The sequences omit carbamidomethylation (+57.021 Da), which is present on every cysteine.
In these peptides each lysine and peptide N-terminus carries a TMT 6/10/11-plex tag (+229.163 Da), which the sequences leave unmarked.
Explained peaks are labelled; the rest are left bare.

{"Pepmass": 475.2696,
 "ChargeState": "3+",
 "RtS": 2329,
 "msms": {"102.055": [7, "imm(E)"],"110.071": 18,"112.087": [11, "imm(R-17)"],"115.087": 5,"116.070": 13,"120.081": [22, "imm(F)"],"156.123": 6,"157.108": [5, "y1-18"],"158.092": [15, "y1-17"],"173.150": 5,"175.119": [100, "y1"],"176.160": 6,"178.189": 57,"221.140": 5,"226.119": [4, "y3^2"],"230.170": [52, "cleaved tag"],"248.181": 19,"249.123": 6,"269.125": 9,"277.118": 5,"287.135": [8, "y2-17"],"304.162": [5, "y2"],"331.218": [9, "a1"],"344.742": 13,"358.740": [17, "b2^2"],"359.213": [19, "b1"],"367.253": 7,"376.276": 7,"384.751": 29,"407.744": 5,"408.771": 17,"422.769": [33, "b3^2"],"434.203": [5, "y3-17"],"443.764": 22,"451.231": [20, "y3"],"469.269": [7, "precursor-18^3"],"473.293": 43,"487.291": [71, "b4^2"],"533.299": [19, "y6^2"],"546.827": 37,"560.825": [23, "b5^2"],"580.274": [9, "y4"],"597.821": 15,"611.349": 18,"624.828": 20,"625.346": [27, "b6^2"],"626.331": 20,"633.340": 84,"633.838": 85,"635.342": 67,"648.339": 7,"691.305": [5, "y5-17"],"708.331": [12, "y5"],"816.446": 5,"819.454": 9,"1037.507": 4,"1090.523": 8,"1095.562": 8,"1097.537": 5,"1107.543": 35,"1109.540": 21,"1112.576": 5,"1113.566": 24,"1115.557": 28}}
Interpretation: EKQEFER - 0.99
Calculated monoisotopic mass: 1422.7873 Da
Bonds covered: 6 of 6
Protein: Nucleolar transcription factor 1 (UBTF, P17480)
Precursor neutral mass: 1422.787 Da
Order not fixed by the main ion series: none

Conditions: The sample was prepared from Homo sapiens. Protease for the digest: trypsin. For these measurements the instrument was Q Exactive and fragmentation was done by HCD.